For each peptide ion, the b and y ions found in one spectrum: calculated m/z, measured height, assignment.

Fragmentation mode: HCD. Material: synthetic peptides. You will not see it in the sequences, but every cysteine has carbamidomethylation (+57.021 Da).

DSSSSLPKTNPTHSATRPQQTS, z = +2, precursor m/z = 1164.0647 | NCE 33
(203.066, 2%) b2
(290.098, 3%) b3
(335.156, 2%) y3
(377.130, 1%) b4
(464.162, 6%) b5
(560.267, 13%) y5
(577.246, 6%) b6
(655.826, 2%) y12++
(712.847, 3%) y13++
(716.369, 4%) y6
(763.371, 7%) y14++
(817.416, 7%) y7
(827.419, 4%) y15++
(875.945, 100%) y16++
(884.435, 5%) b17++
(888.453, 9%) y8
(903.442, 11%) b9
(932.487, 9%) y17++
(975.485, 19%) y9
(976.003, 5%) y18++
(996.990, 2%) b19++
(1017.485, 14%) b10
(1019.519, 3%) y19++
(1061.020, 2%) b20++
(1063.035, 3%) y20++
(1106.551, 14%) y21++
(1111.543, 5%) b21++
(1112.544, 13%) y10
(1213.592, 5%) y11
(1310.645, 30%) y12
(1352.644, 3%) b13
(1424.688, 7%) y13
(1525.735, 5%) y14

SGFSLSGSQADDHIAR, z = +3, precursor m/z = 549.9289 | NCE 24
(145.061, 5%) b2
(246.156, 5%) y2
(292.129, 15%) b3
(379.161, 8%) b4
(463.228, 5%) y8++
(492.245, 4%) b5
(506.744, 9%) y9++
(535.255, 41%) y10++
(578.771, 100%) y11++
(579.277, 43%) b6
(635.313, 52%) y12++
(678.829, 71%) y13++
(726.353, 5%) y6
(752.363, 10%) y14++
(797.390, 8%) y7
(1069.502, 4%) y10

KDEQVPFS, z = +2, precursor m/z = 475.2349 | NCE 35
(106.050, 25%) y1
(244.129, 12%) b2
(251.119, 2%) b4++
(253.118, 18%) y2
(300.653, 3%) b5++
(349.179, 2%) b6++
(350.171, 40%) y3
(373.172, 2%) b3
(449.239, 2%) y4
(501.230, 22%) b4
(600.299, 100%) b5
(697.352, 5%) b6
(844.420, 5%) b7

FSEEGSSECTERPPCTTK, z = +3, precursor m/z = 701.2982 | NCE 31
(147.113, 8%) y1
(235.108, 26%) b2
(248.160, 7%) y2
(349.208, 4%) y3
(364.150, 5%) b3
(493.193, 3%) b4
(509.239, 1%) y4
(545.271, 3%) y9++
(606.292, 4%) y5
(625.287, 15%) y10++
(689.808, 10%) y11++
(703.344, 27%) y6
(733.324, 25%) y12++
(776.840, 22%) y13++
(805.351, 100%) y14++
(859.445, 8%) y7
(869.872, 57%) y15++
(934.393, 52%) y16++
(977.909, 52%) y17++
(978.391, 44%) b17++
(988.488, 3%) y8
(1089.536, 6%) y9
(1249.566, 6%) y10
(1378.609, 2%) y11
(1465.641, 3%) y12